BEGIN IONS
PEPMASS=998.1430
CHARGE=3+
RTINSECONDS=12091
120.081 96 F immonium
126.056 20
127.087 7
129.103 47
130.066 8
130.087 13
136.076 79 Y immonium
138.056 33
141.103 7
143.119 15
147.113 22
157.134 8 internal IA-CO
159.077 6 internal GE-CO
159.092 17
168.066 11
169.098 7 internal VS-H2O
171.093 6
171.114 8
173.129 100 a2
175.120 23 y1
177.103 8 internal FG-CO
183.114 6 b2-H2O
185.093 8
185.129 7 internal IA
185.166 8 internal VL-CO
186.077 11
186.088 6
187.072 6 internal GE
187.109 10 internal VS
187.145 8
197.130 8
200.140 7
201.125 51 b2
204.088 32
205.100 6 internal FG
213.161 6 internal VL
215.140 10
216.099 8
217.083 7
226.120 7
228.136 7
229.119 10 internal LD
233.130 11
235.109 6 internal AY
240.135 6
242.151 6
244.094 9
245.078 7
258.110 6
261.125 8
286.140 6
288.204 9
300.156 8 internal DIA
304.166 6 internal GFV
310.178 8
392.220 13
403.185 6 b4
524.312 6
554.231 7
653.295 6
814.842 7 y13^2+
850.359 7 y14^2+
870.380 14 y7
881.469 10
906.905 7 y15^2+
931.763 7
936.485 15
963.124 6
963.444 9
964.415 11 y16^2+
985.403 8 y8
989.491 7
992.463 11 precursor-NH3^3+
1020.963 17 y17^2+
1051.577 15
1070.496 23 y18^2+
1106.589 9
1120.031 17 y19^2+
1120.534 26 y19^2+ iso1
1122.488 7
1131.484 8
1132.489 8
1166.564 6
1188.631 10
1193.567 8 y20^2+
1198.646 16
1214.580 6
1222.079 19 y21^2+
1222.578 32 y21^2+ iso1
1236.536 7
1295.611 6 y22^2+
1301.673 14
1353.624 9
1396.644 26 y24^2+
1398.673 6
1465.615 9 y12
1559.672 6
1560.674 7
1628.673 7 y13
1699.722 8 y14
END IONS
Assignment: TVSDFGFVVLDIAYTQNHDSGEYVC(+57.02)R, almost certain, 99%
Monoisotopic mass: 2991.3709 Da | Share of listed intensity explained: 54% | Bonds covered: 15 of 25 | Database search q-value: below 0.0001 | Source protein: KETTIN (Bmkettin, Q8T103) | Measured neutral mass: 2991.407 Da
Another precursor seems to contribute: GDTTLGFTC(+57.02)SYLQDPPAASADEYNDVFGIDEITLYK/4 at m/z 997.47, with y1 147.113, y2 310.178, y4 524.312, y7 881.469, y9 1051.577, y10 1198.646, b14 1559.672

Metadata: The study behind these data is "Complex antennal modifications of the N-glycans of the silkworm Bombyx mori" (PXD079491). Organism(s): Bombyx mori. Sample details: extract: HILIC glycopeptide enrichment, trypsin in-solution digest. Peptides were generated by digestion with trypsin. Which instrument and fragmentation? Q Exactive HF and HCD.